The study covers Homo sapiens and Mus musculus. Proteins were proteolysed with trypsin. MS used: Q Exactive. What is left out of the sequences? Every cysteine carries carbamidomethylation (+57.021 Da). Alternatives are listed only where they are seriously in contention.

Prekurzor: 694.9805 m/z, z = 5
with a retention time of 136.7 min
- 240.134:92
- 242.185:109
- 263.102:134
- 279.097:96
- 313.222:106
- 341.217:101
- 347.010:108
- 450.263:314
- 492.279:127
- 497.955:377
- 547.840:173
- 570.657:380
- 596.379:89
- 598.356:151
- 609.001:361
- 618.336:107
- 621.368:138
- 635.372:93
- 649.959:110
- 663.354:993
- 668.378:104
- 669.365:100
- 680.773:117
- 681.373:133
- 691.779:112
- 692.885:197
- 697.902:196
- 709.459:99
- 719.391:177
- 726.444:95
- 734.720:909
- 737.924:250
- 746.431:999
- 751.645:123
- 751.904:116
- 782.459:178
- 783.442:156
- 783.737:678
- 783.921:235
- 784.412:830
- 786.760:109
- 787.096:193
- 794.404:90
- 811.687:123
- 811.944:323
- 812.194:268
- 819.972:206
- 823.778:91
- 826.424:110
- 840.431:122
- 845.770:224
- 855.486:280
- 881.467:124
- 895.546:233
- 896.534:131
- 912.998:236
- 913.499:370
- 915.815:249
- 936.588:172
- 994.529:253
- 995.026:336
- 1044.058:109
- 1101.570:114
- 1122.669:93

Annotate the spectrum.
- y7++, 450.263
- y11++, 697.902
- y12++, 746.431
- y12+++, 497.955
- y13++, 819.972
- y14++, 855.486
- y14+++, 570.657
- y15++, 912.998
- y15+++, 609.001
- y16++, 994.529
- y16+++, 663.354
- y17++, 1044.058
- y18++, 1101.570
- y18+++, 734.720
- y19+++, 783.737
- y20+++, 845.770
- y22+++, 915.815
- y27^5, 669.365
- y28^5, 680.773
- b4+, 341.217
- b6+, 598.356
- b7+, 726.444
- b9+, 936.588
- b10+, 1122.669
- b11++, 635.372
- b12++, 692.885
- b15++, 881.467
- y12-NH3++, 737.924
- a4+, 313.222
- int(LK), 242.185
- int(FD), 263.102
- int(YD), 279.097
- y15++ iso1, 913.499
- y16++ iso1, 995.026

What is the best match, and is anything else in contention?
  AGVLKEKPLWFDVYDAFPPLREPVFQRPR | confident, 99%